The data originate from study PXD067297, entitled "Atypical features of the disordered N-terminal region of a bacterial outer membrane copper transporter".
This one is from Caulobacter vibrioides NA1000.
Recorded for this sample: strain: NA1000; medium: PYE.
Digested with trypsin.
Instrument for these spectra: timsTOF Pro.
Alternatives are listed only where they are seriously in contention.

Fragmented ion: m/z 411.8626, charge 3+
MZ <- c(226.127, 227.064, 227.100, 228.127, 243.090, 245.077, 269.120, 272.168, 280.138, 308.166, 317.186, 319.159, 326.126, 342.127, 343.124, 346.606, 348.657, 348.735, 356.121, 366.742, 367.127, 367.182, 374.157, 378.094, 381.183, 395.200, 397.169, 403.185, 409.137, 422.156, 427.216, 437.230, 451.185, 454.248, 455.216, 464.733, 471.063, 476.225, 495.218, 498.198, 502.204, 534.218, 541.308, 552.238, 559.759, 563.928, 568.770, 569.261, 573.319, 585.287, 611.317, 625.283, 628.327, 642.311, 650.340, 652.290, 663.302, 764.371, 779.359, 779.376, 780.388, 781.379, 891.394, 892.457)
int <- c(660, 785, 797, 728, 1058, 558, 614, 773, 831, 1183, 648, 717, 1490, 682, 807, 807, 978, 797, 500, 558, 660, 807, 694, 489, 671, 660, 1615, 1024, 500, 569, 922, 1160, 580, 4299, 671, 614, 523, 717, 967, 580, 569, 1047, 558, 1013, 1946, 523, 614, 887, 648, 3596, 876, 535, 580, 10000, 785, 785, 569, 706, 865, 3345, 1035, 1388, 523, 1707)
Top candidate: PEDIHGMHAAR (confidence 99%)
Modifications: none
Calculated mass: 1232.5720 Da
Precursor mass error: -4.9 ppm
Backbone bonds with an ion: 7 of 10
Protein match: Pyruvate, phosphate dikinase (CCNA_01538, A0A0H3C7L8)
Measured neutral mass: 1232.566 Da
Cleavage: one end was not made by the enzyme
Residues the ladder does not order: H8-R11
Peaks accounted for: 454.248 y4 | 585.287 y5 | 642.311 y6 | 779.376 y7 | 892.457 y8 | 568.770 y10^2+ | 227.100 b2 | 342.127 b3 | 455.216 b4 | 437.230 y4-NH3 | 625.283 y6-NH3 | 559.759 y10-H2O^2+ | 427.216 a4 | 227.064 internal-ED-H2O | 245.077 internal-ED | 280.138 internal-HAA | 326.126 internal-HGM | 495.218 internal-EDIH